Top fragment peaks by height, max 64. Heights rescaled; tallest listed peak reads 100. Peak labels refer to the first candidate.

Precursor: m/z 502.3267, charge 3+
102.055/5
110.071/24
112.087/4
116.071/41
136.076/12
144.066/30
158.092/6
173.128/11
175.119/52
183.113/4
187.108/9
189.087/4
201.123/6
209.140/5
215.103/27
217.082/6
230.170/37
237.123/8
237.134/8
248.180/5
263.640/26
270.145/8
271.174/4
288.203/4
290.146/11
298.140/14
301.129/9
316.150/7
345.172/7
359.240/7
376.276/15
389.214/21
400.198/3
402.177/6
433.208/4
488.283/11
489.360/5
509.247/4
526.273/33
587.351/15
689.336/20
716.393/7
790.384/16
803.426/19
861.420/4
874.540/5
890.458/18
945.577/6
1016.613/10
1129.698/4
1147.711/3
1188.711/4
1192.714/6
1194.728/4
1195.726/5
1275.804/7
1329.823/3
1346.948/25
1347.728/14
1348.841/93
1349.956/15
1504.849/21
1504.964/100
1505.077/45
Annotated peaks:
p	1504.964
tag ion	230.170
y(1)	376.276
b(6)	1016.613
b(5)	945.577
b(4)	874.540
y(2)	489.360
immonium E	102.055
b(7)	1129.698
Best candidate: [TMT6plex]-GK[TMT6plex]TEAAIK[TMT6plex]
Estimated probability: 90%
Modified residues: a TMT 6/10/11-plex tag on the N-terminus, a TMT 6/10/11-plex tag on K2 and a TMT 6/10/11-plex tag on K8; Theoretical neutral mass: 1503.9593 Da; Precursor mass error: -0.7 ppm; Explained intensity: 19%; Cleavages seen: 4 of 7; Protein match: Protein Niban 1 (NIBAN1, Q9BZQ8); Species: Homo sapiens; Order taken from the database: G1-E4

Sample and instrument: The biological material was derived from Homo sapiens. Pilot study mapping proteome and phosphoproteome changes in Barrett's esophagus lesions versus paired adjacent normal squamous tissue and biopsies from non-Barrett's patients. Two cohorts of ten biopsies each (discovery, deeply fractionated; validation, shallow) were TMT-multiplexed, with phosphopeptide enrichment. Enzymatic digestion was performed using trypsin. Analysis was carried out on Q Exactive HF-X. Fragment peaks have been charge-reduced to 1+ wherever their charge could be determined.